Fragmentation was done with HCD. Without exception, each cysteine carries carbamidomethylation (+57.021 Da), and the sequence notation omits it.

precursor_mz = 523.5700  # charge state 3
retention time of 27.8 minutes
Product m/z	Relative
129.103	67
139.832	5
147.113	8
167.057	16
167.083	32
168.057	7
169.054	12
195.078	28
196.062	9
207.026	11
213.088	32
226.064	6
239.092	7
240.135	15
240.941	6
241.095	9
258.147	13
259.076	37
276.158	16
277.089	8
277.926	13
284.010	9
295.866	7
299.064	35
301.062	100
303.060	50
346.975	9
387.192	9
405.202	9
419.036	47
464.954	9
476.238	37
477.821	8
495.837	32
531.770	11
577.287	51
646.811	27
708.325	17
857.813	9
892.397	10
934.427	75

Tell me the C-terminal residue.
Lysine (K)

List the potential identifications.
1. EM[+15.9949]TEKPEMTAEEK (99%)

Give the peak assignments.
[(129.103, "y1-H2O"), (147.113, "y1"), (213.088, "b2-CH4SO"), (258.147, "y2-H2O"), (259.076, "b2-H2O"), (276.158, "y2"), (277.089, "b2"), (387.192, "y3-H2O"), (405.202, "y3"), (476.238, "y4"), (531.770, "y9++"), (577.287, "y5"), (646.811, "y11++"), (708.325, "y6"), (934.427, "y8")]

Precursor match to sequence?
Theory gives m/z 523.5655; the error is then +8.7 ppm.

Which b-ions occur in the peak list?
b2.